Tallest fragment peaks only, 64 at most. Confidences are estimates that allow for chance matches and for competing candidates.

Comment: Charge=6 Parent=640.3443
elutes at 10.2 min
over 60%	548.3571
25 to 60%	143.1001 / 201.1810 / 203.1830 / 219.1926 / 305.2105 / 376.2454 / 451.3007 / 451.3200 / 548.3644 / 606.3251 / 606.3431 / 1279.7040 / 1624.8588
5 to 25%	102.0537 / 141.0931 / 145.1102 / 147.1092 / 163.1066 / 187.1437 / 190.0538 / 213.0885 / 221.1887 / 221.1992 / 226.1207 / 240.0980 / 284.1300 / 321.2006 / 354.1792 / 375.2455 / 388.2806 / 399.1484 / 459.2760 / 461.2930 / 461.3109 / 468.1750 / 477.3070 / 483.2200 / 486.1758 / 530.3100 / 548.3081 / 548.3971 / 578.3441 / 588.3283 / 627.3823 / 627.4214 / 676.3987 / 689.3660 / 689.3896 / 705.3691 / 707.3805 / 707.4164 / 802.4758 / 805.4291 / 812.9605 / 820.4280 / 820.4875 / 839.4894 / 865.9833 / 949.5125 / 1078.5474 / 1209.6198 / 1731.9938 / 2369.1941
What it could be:
- [iTRAQ8plex]-ATETLEENK[iTRAQ8plex]PQQEPPK[iTRAQ8plex]PDADSAPK[iTRAQ8plex] | fairly confident, 90%
Modifications: an iTRAQ 8-plex tag on the N-terminus, an iTRAQ 8-plex tag on K9, an iTRAQ 8-plex tag on K16 and an iTRAQ 8-plex tag on K24
Precursor mass error: -17.1 ppm
Share of listed intensity explained: 36%
Bonds covered: 10 of 23
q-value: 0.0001
Residues the ladder does not order: T2-E3, N8-K9, P10-E13, P14-A22
Ions assigned: 548.3644 (y2); 451.3200 (y1); 305.2105 (tag ion); 376.2454 (b1); 1279.7040 (p^3); 606.3431 (b3); 949.5125 (b6); 707.3805 (b4); 459.2760 (b2-H2O); 483.2200 (internal-PQQE); 820.4875 (b5); 689.3660 (b4-H2O); 399.1484 (internal-PDAD); 1078.5474 (b7); 812.9605 (b9^2); 805.4291 (internal-EENK[iTRAQ8plex]); 839.4894 (internal-PPK[iTRAQ8plex]PD); 802.4758 (b5-H2O); 865.9833 (y11^2); 588.3283 (b3-H2O); 578.3441 (a3); 102.0537 (imm E)

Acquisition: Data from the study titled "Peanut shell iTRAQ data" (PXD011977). This sample is of Arachis hypogaea origin. Sample conditions: run type: fraction series; material: shell; extract: high-pH reversed-phase peptide fraction; itraq channels: mixed treatment conditions. Cleavage enzyme: trypsin. Which instrument? TripleTOF 5600.